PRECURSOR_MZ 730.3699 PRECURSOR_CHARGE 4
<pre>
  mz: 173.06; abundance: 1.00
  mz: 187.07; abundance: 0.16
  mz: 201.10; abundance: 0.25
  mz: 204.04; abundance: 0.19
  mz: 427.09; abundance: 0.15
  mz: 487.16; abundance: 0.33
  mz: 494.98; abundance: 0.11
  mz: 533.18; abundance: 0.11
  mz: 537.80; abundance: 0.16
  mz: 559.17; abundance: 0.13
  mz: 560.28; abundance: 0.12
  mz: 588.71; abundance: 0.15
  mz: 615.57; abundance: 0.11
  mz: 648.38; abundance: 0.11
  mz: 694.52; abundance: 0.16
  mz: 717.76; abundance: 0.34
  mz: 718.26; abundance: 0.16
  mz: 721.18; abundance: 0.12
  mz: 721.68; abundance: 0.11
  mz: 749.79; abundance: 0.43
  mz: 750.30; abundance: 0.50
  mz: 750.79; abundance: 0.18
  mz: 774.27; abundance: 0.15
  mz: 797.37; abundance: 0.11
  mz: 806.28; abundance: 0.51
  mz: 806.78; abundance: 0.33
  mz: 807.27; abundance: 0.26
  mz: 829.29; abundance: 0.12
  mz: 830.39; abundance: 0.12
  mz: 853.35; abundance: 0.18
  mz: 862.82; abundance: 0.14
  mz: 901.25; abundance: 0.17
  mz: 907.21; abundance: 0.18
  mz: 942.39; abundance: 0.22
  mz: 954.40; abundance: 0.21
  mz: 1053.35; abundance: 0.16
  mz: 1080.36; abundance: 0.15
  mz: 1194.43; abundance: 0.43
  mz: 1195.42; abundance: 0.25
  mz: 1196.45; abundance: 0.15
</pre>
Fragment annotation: 204.04 y2 +GK; 487.16 y5 +GPE; 853.35 y8 +HQT; 427.09 y8(2+); 954.40 y9 +T; 1053.35 y10 +V; 721.68 y13(2+) +M(ox)QL; 750.30 y14(2+) +G; 806.28 y15(2+) +L; 201.10 b2 +SI; 1194.43 b11; 187.07 y2-NH3; 173.06 a2; 797.37 y15-H2O(2+) or y22(3+); 830.39 b23(3+) or y23(3+); 862.82 y16(2+) or b24(3+); 1080.36 b10 or y20(2+); 1195.42 b11 13C
Suggested sequence: SIDDVKTYASNILGM(ox)QLVTHQTGPEGK
Probability correct: 99%
Other contenders: none close
Formula: C125H204N34O44S
Precursor mass error: +0.5 ppm
Explained intensity: 56%
Bond coverage: 10 of 26
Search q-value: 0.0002
From protein: Succinate--CoA ligase [ADP-forming] subunit beta (sucC, Q0KE75)
Neutral mass: 2917.450 Da
Stretches of unproven order: S1-I2, D3-N11, M15-L17, H20-T22, G23-E25, G26-K27

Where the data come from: The biological material was derived from Cupriavidus necator H16. Recorded for this sample: strain: H16 (ATCC 17699); material: cell pellet; medium: defined minimal medium DSM 55 modified. The digest was prepared with trypsin. Acquired on Orbitrap Fusion Lumos. The fragment scans are low resolution (about ±0.5 m/z).